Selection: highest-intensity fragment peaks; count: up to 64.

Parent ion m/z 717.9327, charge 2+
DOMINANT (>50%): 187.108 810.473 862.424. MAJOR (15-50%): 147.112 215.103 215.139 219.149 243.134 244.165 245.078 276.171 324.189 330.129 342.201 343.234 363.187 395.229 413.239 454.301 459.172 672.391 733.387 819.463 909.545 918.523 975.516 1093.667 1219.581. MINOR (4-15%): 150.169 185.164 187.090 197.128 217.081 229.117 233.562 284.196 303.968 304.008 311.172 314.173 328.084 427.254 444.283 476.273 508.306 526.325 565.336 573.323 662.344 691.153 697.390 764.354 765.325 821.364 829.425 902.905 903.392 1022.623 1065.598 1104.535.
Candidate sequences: {"ELVALVIDQPLPK": "99%"}
Formula: C67H115N15O19
Calculated mass: 1433.8494 Da
Matched intensity: 35%
Species: Danio rerio
Measured neutral mass: 1433.851 Da
Residues the ladder does not order: E1-L2, D8-Q9, P10-L11
Fragment assignments:
147.11: y1
215.14: a2
243.13: b2
244.17: y2
284.20: internal LVA
324.19: b3-H2O
342.20: b3
395.23: b4-H2O
413.24: b4
454.30: y4
508.31: b5-H2O
526.33: b5
565.34: y5-NH3
697.39: y6
810.47: y7
909.55: y8
1022.62: y9
1093.67: y10
Apparently also in the isolation window: DVDEIEAWISEK, charge 2, m/z 717.34; its peaks: b2 215.10, b3 330.13, y3 363.19, b4 459.17, y4 476.27, y6 733.39, y7 862.42, y8 975.52, y10 1219.58

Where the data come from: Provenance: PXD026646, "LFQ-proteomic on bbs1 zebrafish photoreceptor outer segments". Species: Danio rerio. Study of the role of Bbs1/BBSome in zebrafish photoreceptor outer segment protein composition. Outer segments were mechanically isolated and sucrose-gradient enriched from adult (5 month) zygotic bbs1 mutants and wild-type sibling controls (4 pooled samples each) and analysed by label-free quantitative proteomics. Conditions of this sample: material: photoreceptor outer segments (retina); genotype: bbs1 knockout; time: adult, 5 months; extract: sucrose gradient enriched outer segments. Proteins were cut into peptides with trypsin. The peptide ions were fragmented by HCD; the mass spectrometer was Q Exactive HF.